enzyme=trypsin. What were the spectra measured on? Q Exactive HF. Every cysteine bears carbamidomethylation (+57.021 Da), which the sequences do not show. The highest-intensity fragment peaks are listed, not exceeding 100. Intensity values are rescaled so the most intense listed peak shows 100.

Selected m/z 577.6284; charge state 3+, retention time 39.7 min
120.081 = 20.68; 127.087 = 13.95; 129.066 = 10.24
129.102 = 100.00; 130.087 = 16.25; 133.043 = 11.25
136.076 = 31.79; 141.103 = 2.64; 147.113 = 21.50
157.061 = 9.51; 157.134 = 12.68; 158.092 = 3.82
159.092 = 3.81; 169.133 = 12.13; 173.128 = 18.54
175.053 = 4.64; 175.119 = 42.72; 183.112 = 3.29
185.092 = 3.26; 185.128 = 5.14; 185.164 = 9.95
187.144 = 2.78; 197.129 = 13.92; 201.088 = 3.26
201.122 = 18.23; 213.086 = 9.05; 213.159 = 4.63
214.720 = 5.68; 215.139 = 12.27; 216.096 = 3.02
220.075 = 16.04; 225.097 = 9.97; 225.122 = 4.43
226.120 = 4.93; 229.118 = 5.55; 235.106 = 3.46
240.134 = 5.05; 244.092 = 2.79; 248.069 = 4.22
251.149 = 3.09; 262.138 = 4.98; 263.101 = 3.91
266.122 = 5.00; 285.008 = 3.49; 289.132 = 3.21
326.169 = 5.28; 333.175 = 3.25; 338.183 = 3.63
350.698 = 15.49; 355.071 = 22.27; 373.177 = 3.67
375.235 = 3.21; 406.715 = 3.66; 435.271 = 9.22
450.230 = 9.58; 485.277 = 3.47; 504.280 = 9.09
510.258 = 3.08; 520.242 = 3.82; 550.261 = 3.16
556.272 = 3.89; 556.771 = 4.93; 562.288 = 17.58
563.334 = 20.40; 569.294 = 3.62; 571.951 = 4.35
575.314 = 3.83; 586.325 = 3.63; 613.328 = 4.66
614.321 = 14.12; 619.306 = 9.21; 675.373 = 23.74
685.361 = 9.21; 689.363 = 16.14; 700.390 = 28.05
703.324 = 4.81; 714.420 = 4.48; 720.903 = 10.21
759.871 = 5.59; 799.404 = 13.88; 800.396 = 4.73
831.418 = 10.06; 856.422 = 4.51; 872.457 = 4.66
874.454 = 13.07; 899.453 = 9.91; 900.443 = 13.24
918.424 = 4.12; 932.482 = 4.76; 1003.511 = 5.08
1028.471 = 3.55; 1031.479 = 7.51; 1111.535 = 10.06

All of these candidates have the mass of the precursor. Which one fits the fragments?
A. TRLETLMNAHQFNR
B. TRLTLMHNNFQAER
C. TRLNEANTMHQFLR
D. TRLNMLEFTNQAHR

(C)
Matches (b and y ions) = 2 for A, 1 for B, 13 for C and 2 for D.

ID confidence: confident, 99%
Ions assigned: 175.119: y(1), 700.390: y(5), 120.081: imm F, 563.334: y(4), 350.698: y(5)²⁺, 614.321: b(5), 799.404: b(7), 900.443: b(8), 831.418: y(6), 435.271: y(3), 685.361: b(6), 1031.479: b(9), 932.482: y(7), 872.457: a(8), 571.951: precursor-NH3³⁺, 158.092: y(1)-NH3, 485.277: b(4)